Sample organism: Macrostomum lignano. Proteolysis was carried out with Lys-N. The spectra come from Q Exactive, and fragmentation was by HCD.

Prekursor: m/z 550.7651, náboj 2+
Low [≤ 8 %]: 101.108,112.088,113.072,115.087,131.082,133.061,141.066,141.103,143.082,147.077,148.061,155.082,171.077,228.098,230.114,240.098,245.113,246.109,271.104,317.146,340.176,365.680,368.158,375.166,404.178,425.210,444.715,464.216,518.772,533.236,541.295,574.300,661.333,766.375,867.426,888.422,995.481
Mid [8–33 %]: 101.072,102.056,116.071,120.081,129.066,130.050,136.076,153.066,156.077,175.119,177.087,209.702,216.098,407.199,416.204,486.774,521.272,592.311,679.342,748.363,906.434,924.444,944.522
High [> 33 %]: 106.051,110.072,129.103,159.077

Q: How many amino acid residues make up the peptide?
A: Peptide length = 12 residues.

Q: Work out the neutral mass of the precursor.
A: 1099.516 Da, obtained as 2 × (m/z − 1.00728).

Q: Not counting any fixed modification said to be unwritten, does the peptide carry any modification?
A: None to report.

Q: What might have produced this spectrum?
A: {"KSGTFASSTGAS": 0.99}

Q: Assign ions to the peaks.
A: a1 101.108; y1 106.051; F immonium 120.081; y2-H2O 159.077; y2 177.087; y3-H2O 216.098; SGT-H2O internal 228.098; TGA internal 230.114; SGT internal 246.109; y4-H2O 317.146; b7++ 340.176; y5-H2O 404.178; b9-H2O++ 425.210; b5 521.272; b6-H2O 574.300; b6 592.311; b7-H2O 661.333; b7 679.342; b8-H2O 748.363; b8 766.375; b9 867.426; b10-H2O 906.434; b10 924.444; b11 995.481